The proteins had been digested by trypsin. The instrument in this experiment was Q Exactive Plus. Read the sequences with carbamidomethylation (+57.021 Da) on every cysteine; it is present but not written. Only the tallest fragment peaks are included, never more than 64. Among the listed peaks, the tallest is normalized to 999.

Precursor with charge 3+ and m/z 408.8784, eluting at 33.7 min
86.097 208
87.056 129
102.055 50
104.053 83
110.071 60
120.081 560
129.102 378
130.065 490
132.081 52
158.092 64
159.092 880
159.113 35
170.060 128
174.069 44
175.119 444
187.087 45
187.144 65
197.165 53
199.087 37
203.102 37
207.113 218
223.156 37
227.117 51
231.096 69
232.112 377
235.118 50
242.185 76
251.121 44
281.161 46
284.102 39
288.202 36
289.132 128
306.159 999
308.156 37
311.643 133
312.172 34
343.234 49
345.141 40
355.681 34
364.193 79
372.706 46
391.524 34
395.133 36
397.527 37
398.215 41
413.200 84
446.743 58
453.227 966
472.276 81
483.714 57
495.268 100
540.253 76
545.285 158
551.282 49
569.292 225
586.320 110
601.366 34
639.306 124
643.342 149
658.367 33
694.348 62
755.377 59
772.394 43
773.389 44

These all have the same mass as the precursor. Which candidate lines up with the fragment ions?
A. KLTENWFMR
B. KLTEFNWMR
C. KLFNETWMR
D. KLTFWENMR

Option A. Count the b and y ions that match: 10 for A, 5 for B, 3 for C and 4 for D.

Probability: 0.99
Ion assignments: 175.119 y1+ +R, 306.159 y2+ +M, 453.227 y3+ +F, 227.117 y3++, 639.306 y4+ +W, 242.185 b2+ +KL, 343.234 b3+ +T, 472.276 b4+ +E, 586.320 b5+ +N, 772.394 b6+ +W, 158.092 y1-NH3+, 289.132 y2-NH3+, 311.643 y4-NH3++, 483.714 y7-NH3++, 540.253 y8-NH3++, 569.292 b5-NH3+, 755.377 b6-NH3+, 203.102 TE-CO internal, 231.096 TE internal, 345.141 TEN internal, 86.097 imm L/I, 87.056 imm N, 102.055 imm E, 104.053 imm M, 120.081 imm F, 159.092 imm W